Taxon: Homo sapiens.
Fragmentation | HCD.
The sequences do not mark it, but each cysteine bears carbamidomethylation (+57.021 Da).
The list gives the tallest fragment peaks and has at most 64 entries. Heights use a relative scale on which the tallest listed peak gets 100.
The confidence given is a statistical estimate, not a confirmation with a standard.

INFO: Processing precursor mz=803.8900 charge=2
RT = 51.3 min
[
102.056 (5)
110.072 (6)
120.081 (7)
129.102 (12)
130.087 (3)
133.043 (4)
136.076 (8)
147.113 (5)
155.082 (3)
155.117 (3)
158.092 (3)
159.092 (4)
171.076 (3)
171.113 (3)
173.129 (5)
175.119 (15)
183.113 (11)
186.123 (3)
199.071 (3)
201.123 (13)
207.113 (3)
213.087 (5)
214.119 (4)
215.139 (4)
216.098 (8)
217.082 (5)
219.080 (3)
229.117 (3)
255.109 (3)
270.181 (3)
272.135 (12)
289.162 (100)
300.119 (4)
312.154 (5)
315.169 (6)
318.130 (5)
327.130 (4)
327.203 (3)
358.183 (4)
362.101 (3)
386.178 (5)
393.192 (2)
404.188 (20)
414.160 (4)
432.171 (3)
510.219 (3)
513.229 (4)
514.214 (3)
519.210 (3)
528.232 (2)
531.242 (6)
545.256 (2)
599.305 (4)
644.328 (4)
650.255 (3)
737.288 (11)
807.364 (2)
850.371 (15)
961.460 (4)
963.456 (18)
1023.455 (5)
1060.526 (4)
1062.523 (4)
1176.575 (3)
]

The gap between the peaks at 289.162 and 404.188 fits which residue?
Peak-to-peak difference 115.026; matches asparagine (N) with deamidation, residue mass 115.027.

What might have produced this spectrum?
{"ISETNVILSMDN[Deamidated]NR": 0.95}

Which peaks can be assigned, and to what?
102.06 = imm E; 158.09 = y1-NH3; 173.13 = a2; 175.12 = y1; 183.11 = b2-H2O; 186.12 = int(NV-CO); 199.07 = int(SE-H2O); 201.12 = b2; 214.12 = int(NV); 216.10 = int(TN); 217.08 = int(SE); 219.08 = int(SM); 272.14 = y2-NH3; 289.16 = y2; 300.12 = int(SET-H2O); 312.15 = b3-H2O; 318.13 = int(SET); 327.20 = int(NVI); 362.10 = int(MDN[Deamidated]); 386.18 = y3-H2O; 404.19 = y3; 432.17 = int(SETN); 519.21 = y4; 528.23 = b5-NH3; 545.26 = b5; 644.33 = b6; 650.26 = y5; 737.29 = y6; 850.37 = y7; 963.46 = y8; 1062.52 = y9; 1176.58 = y10